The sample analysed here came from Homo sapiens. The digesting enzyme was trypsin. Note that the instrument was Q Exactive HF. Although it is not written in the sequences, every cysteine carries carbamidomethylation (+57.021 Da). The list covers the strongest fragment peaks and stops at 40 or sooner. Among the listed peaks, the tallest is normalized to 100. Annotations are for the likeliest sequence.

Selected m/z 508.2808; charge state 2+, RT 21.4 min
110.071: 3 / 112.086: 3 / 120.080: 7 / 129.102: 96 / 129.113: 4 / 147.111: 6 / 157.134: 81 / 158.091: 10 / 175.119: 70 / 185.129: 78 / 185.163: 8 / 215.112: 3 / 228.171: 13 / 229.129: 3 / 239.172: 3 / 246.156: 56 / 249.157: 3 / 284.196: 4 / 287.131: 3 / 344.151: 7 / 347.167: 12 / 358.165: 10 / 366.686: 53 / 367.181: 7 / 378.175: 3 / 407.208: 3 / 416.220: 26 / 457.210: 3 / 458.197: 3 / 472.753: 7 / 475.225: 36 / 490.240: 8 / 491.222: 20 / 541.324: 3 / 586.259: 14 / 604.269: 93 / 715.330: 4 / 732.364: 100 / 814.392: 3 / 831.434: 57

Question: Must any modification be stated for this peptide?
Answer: No modification to report.

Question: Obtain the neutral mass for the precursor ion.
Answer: The expression (m/z − 1.00728) × 2 evaluates to 1014.547 Da.

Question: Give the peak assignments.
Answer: 112.086 [immonium R-NH3], 129.113 [immonium R], 157.134 [a2], 158.091 [y1-NH3], 175.119 [y1], 185.129 [b2], 228.171 [internal VK], 284.196 [b3], 347.167 [y3], 366.686 [y6++], 416.220 [y7++], 458.197 [y4-NH3], 475.225 [y4], 586.259 [y5-H2O], 604.269 [y5], 715.330 [y6-NH3], 732.364 [y6], 831.434 [y7]

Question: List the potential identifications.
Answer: ALVKEQGDR - 99%

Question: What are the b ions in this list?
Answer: b2 and b3.

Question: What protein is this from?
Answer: Coronin-1B (CORO1B, Q9BR76), residues 465 to 473.

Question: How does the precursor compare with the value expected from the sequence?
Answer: Theory gives m/z 508.2802; the error is then +1.2 ppm.

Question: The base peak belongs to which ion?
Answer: Assignment for m/z 732.364: y6, i.e. the last 6 residues (KEQGDR), charge 1+.